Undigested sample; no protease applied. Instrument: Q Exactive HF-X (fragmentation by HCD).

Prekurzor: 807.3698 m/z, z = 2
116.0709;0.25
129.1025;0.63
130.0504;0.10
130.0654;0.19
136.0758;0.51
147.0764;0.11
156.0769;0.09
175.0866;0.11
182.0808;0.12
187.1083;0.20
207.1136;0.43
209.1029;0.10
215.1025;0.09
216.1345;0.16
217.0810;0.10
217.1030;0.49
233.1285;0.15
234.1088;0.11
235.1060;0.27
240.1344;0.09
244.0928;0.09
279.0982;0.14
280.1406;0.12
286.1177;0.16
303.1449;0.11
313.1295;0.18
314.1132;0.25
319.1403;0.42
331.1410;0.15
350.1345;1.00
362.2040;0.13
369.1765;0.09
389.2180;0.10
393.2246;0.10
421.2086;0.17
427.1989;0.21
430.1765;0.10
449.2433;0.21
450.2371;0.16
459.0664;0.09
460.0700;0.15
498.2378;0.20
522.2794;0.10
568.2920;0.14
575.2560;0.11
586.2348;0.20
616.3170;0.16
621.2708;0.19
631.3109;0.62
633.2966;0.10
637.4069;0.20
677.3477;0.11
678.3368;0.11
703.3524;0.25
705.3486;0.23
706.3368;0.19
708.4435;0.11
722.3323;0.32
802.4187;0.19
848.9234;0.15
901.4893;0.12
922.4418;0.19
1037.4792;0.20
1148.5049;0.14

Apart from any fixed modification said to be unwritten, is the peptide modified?
None.

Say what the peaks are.
147.0764: y1 +Q, 234.1088: y2 +S, 362.2040: y3 +K, 722.3323: y7, 922.4418: y9 +SL, 1037.4792: y10 +D, 235.1060: b2 +AY, 350.1345: b3 +D, 130.0504: y1-NH3, 217.0810: y2-NH3, 1148.5049: y11-NH3, 207.1136: a2, 136.0758: imm. Y

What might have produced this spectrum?
1) AYDVQDSLTGDSKSQ 99%

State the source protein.
Cuticle protein (HERILL_LOCUS7065, A0A7R8YT47), residues 76 to 90; it is shared, with other genes numbering 7.